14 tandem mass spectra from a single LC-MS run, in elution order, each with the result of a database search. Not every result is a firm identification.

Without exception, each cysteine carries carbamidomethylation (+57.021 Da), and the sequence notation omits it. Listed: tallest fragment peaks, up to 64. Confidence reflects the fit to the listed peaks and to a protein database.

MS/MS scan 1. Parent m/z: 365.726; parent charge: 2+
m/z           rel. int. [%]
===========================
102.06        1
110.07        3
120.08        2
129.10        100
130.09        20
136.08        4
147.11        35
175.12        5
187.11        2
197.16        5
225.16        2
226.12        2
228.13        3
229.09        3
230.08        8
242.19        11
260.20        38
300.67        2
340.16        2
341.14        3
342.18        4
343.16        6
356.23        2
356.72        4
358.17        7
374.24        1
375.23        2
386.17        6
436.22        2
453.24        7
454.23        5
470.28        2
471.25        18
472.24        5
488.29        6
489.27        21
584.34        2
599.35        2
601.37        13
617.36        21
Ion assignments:
147.11: y1
260.20: y2
375.23: y3
489.27: y5
242.19: b2
356.23: b4
471.25: b5
584.34: b6
129.10: y1-H2O
130.09: y1-NH3
472.24: y5-NH3
225.16: b2-NH3
453.24: b5-H2O
454.23: b5-NH3
356.72: p-H2O²⁺
228.13: int(IGG)
230.08: int(GGD)
343.16: int(IGGD)
Best match: KIGGDLK
Confidence: very low, 30%
Competing matches: KLGGDLK (very low, 30%)

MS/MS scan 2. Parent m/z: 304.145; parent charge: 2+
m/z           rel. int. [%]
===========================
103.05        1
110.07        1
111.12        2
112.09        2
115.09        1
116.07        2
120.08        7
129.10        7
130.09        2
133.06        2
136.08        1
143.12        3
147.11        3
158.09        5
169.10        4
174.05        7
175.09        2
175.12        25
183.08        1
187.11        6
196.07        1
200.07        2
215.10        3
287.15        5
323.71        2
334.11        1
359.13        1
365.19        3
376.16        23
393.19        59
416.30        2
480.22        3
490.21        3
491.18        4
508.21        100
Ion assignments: -
Best match: no confident match

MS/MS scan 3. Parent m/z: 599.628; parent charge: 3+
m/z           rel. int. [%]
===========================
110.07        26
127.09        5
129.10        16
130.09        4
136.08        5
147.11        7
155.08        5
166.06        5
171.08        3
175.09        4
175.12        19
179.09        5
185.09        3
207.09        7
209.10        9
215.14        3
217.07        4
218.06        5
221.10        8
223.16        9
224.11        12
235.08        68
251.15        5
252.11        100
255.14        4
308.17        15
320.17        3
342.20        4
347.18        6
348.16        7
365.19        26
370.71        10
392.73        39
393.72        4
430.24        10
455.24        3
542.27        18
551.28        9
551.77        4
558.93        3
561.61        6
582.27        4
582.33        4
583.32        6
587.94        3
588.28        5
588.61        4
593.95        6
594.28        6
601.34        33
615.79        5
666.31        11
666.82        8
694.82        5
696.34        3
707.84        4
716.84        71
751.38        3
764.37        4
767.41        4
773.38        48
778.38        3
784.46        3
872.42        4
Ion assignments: -
Best match: unidentified

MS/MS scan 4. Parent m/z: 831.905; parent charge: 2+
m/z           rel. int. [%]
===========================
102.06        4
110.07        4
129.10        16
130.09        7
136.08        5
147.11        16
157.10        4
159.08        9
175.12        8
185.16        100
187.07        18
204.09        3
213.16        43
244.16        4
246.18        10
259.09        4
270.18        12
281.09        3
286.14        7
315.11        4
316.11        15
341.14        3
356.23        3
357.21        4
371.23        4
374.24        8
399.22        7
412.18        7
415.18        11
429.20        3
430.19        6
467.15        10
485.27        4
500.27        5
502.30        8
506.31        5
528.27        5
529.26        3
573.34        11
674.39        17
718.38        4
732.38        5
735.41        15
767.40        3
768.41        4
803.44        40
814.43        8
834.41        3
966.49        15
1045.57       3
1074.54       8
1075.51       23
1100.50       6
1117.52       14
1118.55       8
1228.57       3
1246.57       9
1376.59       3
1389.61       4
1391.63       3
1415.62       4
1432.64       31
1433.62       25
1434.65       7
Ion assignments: -
Best match: no confident match

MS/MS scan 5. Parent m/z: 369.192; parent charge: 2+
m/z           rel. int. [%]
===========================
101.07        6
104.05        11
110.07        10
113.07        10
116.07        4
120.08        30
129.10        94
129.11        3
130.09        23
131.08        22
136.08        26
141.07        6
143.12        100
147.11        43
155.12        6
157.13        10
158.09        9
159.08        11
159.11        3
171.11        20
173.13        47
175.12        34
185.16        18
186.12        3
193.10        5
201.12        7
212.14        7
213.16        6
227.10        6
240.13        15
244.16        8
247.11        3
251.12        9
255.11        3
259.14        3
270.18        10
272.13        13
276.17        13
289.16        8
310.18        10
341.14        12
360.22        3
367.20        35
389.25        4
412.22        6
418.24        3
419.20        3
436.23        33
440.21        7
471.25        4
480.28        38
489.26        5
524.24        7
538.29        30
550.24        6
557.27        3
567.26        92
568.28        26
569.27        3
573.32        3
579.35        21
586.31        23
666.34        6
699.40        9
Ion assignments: -
Best match: unidentified

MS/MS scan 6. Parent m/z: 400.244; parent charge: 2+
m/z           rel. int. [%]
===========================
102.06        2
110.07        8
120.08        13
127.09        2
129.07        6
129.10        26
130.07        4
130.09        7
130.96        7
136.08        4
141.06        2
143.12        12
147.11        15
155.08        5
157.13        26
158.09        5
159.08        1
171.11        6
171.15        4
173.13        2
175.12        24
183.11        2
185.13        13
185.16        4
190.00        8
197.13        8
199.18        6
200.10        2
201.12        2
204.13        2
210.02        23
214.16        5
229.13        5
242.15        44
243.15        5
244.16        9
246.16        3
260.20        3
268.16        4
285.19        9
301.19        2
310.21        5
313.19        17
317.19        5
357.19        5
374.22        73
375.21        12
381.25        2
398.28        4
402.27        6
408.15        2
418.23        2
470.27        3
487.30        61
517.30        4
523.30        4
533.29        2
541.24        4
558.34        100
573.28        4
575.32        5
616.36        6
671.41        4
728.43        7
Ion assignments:
175.12: y1
246.16: y2
317.19: y3
374.22: y4
487.30: y5
558.34: y6
728.43: y8
129.07: b2
242.15: b3
313.19: b4
158.09: y1-NH3
229.13: y2-NH3
357.19: y4-NH3
214.16: a3
285.19: a4
143.12: int(GI-CO)
157.13: int(IA-CO)
171.11: int(GI)
185.13: int(IA)
200.10: int(GAA)
Best match: AGIALGAAR
Confidence: high, 99%
Competing matches: none
Formula: C34H62N12O10; Share of listed intensity explained: 63%; Bonds covered: 8 of 8; Protein's organism: Arabidopsis thaliana

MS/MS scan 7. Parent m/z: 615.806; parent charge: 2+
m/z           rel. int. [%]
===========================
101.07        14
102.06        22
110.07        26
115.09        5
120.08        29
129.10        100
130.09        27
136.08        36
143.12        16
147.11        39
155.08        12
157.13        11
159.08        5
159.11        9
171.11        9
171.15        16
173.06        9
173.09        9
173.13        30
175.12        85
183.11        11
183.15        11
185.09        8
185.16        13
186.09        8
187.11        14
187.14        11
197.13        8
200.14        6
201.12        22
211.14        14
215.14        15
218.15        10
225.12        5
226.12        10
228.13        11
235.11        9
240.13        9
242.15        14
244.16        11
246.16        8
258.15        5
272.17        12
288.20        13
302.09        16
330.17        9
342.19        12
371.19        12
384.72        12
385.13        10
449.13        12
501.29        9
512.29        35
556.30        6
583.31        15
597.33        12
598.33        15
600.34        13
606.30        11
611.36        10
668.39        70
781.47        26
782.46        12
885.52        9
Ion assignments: -
Best match: unidentified

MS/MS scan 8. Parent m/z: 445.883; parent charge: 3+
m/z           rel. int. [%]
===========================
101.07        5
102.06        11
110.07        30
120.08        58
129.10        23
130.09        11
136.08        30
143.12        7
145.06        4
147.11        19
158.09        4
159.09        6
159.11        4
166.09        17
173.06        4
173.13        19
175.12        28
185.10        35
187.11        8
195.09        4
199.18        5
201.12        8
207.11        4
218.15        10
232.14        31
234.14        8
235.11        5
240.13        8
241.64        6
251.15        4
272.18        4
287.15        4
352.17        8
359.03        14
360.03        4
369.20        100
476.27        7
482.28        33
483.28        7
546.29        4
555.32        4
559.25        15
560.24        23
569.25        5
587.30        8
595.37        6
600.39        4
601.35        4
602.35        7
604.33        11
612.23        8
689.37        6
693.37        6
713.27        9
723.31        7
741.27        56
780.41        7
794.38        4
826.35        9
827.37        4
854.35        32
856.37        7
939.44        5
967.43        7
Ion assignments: -
Best match: unassigned

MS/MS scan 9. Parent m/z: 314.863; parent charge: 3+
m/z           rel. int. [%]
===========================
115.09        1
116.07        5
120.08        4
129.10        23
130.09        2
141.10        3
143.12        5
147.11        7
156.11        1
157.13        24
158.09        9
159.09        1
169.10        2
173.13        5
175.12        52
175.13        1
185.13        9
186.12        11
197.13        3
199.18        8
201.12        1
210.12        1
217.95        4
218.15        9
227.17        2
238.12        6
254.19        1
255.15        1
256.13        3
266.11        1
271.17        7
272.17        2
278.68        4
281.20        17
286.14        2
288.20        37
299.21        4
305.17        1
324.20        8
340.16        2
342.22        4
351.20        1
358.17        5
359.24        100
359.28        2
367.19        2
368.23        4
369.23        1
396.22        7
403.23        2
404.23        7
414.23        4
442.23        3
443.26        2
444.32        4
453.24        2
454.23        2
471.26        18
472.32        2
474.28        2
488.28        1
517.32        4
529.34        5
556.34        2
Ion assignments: -
Best match: none found

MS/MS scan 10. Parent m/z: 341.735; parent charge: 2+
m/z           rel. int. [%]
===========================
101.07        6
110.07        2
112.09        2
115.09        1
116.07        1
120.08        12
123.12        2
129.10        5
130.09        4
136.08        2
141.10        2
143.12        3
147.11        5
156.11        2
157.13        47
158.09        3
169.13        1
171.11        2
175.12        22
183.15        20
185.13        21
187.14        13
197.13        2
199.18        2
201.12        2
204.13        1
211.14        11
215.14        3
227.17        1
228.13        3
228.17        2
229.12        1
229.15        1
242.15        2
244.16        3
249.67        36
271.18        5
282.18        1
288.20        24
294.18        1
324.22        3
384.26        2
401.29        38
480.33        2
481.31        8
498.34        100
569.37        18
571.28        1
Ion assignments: -
Best match: no confident match

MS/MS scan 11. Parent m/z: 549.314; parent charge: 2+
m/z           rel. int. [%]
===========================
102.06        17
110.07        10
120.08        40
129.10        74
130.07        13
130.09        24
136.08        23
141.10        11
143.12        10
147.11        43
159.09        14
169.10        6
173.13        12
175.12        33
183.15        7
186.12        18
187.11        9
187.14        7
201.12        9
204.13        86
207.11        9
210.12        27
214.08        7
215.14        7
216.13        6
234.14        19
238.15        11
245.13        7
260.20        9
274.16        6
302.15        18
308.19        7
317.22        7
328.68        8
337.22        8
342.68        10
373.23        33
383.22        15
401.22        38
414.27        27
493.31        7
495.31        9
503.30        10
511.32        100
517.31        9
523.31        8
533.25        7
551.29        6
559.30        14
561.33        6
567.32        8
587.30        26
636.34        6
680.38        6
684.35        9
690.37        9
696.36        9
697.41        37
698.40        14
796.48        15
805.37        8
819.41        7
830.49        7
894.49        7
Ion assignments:
147.11: y1
204.13: y2
317.22: y3
201.12: b2
894.49: b9
129.10: y1-H2O
130.09: y1-NH3
186.12: y2-H2O
187.11: y2-NH3
173.13: a2
102.06: imm. E
Best match: LSGSIPPELGK
Confidence: low, 45%
Competing matches: none

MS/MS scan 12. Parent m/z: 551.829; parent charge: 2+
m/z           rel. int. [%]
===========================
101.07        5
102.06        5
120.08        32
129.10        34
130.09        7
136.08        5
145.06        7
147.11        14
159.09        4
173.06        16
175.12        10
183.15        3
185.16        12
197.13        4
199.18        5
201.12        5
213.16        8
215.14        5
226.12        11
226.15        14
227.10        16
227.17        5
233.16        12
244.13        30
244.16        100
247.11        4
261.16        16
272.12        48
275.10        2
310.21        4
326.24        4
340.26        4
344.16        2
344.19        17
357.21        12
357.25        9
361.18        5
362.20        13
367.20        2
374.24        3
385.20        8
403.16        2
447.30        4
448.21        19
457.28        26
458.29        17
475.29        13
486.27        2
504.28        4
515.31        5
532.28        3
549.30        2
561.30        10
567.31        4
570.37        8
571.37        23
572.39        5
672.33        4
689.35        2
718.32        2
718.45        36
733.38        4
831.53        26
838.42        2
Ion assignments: -
Best match: unassigned

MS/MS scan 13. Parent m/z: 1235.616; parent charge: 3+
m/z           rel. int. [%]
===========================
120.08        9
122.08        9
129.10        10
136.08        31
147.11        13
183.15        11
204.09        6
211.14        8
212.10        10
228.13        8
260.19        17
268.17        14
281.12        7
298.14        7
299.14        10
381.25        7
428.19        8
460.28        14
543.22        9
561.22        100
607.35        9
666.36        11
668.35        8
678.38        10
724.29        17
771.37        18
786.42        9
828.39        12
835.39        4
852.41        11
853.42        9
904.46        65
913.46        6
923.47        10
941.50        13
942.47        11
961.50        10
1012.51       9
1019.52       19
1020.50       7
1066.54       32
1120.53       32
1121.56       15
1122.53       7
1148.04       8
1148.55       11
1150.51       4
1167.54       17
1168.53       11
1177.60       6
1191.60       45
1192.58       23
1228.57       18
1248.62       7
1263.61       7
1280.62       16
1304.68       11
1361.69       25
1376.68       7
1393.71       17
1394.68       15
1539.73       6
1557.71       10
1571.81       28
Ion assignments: -
Best match: not identified

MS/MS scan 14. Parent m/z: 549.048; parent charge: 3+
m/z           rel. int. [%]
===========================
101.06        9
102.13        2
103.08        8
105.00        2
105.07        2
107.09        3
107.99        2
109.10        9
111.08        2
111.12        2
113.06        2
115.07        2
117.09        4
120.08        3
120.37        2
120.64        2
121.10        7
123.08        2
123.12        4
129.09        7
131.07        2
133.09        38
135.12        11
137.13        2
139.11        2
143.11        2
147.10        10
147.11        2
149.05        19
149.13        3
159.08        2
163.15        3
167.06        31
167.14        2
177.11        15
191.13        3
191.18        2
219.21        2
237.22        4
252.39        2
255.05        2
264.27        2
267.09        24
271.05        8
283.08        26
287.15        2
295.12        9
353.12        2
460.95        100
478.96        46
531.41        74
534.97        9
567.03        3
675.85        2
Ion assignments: -
Best match: no peptide assigned

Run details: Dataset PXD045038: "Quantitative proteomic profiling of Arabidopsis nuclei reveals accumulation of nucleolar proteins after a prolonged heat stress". Sample: Arabidopsis thaliana. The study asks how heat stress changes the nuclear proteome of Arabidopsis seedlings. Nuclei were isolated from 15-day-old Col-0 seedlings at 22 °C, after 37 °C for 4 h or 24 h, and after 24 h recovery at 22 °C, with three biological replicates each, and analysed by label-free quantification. Percoll-gradient nuclei isolation from seedlings; nuclear proteins stacked in SDS-PAGE gel, in-gel trypsin digestion; nanoAcquity nanoLC coupled to Q Exactive Plus, data-dependent acquisition, label-free XIC quantification (Proline). Sample details: strain: Col-0; material: seedling nuclei; time: 15-day-old seedlings; medium: MS medium with 1% sucrose; extract: nuclear protein extract. Proteins were cut into peptides with trypsin. The experiment used Q Exactive Plus as its mass spectrometer.